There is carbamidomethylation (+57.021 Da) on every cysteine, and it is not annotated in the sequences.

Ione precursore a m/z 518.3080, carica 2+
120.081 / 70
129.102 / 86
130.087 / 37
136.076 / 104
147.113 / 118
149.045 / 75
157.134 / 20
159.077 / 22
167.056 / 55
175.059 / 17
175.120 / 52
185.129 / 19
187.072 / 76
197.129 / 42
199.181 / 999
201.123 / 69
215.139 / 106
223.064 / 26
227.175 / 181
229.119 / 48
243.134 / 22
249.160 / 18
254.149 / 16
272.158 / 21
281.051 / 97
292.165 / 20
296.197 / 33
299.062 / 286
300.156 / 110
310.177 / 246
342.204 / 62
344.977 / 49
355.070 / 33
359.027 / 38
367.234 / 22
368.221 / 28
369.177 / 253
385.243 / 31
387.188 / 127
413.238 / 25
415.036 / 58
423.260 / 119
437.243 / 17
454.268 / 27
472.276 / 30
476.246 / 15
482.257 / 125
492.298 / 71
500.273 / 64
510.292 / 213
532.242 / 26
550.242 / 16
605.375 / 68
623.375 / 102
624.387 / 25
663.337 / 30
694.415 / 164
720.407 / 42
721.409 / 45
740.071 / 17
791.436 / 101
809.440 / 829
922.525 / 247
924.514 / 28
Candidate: LLDALSLYK (0.99)
Elemental formula: C49H82N10O14
Error: +0.2 ppm
Observed mass: 1034.601 Da
Fragment annotation:
a2: 199.181
y7: 809.440
y8: 922.525
y2: 310.177
y4: 510.292
b2: 227.175
y6: 694.415
DALS internal: 387.188
y3: 423.260
y1: 147.113
LDA internal: 300.156
Imm-Y: 136.076
y5: 623.375
y7-H2O: 791.436
y1-H2O: 129.102
DA internal: 187.072
LS internal: 201.123
b3: 342.204
LD internal: 229.119
y1-NH3: 130.087
a4: 385.243
b4: 413.238
DA-CO internal: 159.077
ALS internal: 272.158
y2-H2O: 292.165
AL-CO internal: 157.134
AL internal: 185.129
ALS-H2O internal: 254.149

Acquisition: The protein sample was treated with trypsin for digestion. Run on Q Exactive HF.